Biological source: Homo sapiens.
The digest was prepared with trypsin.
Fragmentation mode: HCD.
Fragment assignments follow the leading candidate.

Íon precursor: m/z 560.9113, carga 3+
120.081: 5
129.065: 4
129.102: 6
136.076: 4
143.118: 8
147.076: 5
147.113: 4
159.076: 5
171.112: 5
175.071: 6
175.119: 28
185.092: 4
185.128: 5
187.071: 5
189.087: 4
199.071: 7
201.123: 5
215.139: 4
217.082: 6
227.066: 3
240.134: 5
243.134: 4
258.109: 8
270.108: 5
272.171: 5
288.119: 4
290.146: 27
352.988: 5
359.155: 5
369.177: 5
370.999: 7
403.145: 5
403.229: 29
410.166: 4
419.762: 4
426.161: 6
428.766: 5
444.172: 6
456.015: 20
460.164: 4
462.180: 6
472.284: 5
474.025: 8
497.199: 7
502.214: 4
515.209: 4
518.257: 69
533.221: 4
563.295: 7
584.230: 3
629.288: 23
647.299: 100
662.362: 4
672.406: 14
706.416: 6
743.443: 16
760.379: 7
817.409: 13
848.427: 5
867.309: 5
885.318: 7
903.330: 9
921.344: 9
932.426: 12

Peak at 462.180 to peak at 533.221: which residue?
For a gap of 71.041, the match is alanine (A), with residue mass 71.037.

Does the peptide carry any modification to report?
Yes - deamidation on N9.

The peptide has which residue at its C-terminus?
Arginine (R).

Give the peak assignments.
{"143.12": "int. GL-CO", "147.08": "a2", "159.08": "int. TG", "171.11": "int. GL", "175.07": "b2", "175.12": "y1", "187.07": "int. GE", "189.09": "int. ST", "199.07": "int. SE-H2O", "215.14": "int. LE-CO", "217.08": "int. SE", "243.13": "int. LE", "258.11": "b3-H2O", "270.11": "int. TGE-H2O", "288.12": "int. TGE", "290.15": "y2", "359.16": "int. TGEA", "403.15": "int. ASEN(deam)", "403.23": "y3", "444.17": "b5-H2O", "462.18": "b5", "515.21": "b6-H2O", "518.26": "y4", "533.22": "b6", "629.29": "y5-H2O", "647.30": "y5", "760.38": "y6", "817.41": "y7", "903.33": "b10-H2O", "921.34": "b10", "932.43": "y8"}

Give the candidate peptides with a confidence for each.
SSTGEASEN(deam)GLEDIDR
Confidence: almost certain, 99%

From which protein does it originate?
Ribosome quality control complex subunit TCF25 (TCF25, Q9BQ70), residues 137 to 152.